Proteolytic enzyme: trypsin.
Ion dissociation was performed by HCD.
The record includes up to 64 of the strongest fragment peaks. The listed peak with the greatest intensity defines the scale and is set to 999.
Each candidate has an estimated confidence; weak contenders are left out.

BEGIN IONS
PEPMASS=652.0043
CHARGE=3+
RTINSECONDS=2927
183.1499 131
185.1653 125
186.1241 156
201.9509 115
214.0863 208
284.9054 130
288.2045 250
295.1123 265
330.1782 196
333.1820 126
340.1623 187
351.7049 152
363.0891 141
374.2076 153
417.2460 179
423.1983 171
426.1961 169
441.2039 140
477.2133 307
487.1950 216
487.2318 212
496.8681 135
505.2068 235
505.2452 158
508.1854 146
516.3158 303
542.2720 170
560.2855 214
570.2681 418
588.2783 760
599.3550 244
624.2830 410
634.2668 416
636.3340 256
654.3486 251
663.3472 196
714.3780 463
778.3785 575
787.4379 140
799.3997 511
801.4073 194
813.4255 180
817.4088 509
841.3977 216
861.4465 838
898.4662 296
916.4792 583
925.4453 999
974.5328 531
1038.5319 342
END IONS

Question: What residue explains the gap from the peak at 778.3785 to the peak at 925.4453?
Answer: A residue mass of 147.0684, that of phenylalanine (F), matches the observed gap of 147.0668.

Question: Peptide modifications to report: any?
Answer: Yes, the following: oxidation on M12.

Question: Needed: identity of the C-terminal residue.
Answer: Arginine, R.

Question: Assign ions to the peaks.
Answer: 288.2045: y2, 417.2460: y3, 516.3158: y4, 663.3472: y5, 778.3785: y6, 925.4453: y7, 1038.5319: y8, 654.3486: b6, 817.4088: b7, 916.4792: b8, 599.3550: y5-CH4SO, 714.3780: y6-CH4SO, 861.4465: y7-CH4SO, 974.5328: y8-CH4SO, 426.1961: b4-H2O, 636.3340: b6-H2O, 799.3997: b7-H2O, 898.4662: b8-H2O, 374.2076: PIY internal

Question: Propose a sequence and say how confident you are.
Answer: EGKEPIYVIFDM(+15.99)VEIR, 99%

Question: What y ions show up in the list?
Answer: y2, y3, y4, y5, y6, y7 and y8.

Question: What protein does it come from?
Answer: Uncharacterized protein (CT1940, Q8KB51), residues 105 to 120.

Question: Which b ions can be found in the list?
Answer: b6, b7 and b8.

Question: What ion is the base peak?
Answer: m/z 925.4453: y7, the last 7 residues (FDMVEIR), charge 1+.